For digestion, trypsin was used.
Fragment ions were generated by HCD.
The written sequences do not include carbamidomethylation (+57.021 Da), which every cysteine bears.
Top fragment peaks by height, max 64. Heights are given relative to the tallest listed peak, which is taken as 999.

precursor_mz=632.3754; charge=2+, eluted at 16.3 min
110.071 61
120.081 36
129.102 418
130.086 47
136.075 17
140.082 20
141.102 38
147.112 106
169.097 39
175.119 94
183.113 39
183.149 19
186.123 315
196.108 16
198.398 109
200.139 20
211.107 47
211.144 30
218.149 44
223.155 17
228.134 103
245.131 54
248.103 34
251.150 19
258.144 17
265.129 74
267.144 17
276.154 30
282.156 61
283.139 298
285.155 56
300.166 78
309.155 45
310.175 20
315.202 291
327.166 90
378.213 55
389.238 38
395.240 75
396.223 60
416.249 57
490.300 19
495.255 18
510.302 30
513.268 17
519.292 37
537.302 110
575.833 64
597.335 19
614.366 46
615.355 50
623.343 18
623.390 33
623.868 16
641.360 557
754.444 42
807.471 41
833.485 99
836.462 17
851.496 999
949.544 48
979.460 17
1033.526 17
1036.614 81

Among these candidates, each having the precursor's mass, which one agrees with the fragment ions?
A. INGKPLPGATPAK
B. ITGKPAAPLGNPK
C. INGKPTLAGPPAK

A

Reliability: confident
Marked peaks:
mz,ion
147.11,y1+
218.15,y2+
315.20,y3+
416.25,y4+
641.36,y7+
754.44,y8+
851.50,y9+
490.30,y10++
1036.61,y11+
575.83,y12++
228.13,b2+
285.16,b3+
510.30,b5+
623.39,b6+
949.54,b10+
129.10,y1-H2O+
130.09,y1-NH3+
833.49,y9-H2O+
211.11,b2-NH3+
267.14,b3-H2O+
395.24,b4-H2O+
396.22,b4-NH3+
200.14,a2+
141.10,int. PA-CO
169.10,int. PA
183.15,int. PL-CO
186.12,int. GK
211.14,int. PL
300.17,int. NGK
327.17,int. PGAT
495.26,int. PGATPA
537.30,int. PLPGAT